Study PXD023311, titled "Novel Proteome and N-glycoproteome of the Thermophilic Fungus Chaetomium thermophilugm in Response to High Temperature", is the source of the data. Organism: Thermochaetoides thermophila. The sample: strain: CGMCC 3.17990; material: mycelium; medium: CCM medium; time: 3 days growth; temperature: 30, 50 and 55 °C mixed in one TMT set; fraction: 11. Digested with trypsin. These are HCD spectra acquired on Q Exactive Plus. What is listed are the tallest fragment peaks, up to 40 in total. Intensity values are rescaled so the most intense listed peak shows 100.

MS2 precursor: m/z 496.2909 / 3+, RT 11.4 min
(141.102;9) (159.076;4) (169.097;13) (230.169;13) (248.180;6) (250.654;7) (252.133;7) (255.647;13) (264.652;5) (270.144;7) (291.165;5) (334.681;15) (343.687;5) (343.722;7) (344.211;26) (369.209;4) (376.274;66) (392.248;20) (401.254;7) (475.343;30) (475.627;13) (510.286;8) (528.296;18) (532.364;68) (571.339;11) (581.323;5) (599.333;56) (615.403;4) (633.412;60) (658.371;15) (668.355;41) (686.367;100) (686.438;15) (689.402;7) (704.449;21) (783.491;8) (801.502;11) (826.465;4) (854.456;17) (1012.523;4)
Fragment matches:
376.274  y1 +K(+229.16)
475.343  y2 +V
532.364  y3 +G
633.412  y4 +T
704.449  y5 +A
801.502  y6 +P
401.254  y6^2
344.211  b1 +(+229.16)-N
528.296  b3 +PS
599.333  b4 +A
686.367  b5 +S
854.456  b7 +PA
1012.523  b9 +TG
615.403  y4-H2O
686.438  y5-H2O
343.722  y5-H2O^2
783.491  y6-H2O
392.248  y6-H2O^2
510.286  b3-H2O
581.323  b4-H2O
668.355  b5-H2O
571.339  a4
658.371  a5
826.465  a7
141.102  internal PA-CO
159.076  internal SA
169.097  internal PA
252.133  internal PAT-H2O
270.144  internal PAT
230.169  tag ion
Proposed peptide: (+229.16)-NPSASPATGVK(+229.16) - near certain, 99%
Molecular formula: C59[13C]8H113N15[15N]2O20; Calculated monoisotopic mass: 1485.8557 Da; Matched intensity: 89%; Bonds covered: 9 of 10; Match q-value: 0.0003; Protein match: 2-oxoglutarate dehydrogenase, mitochondrial (CTHT_0001270, G0RZ09); Residues: 1007-1017; Measured neutral mass: 1485.851 Da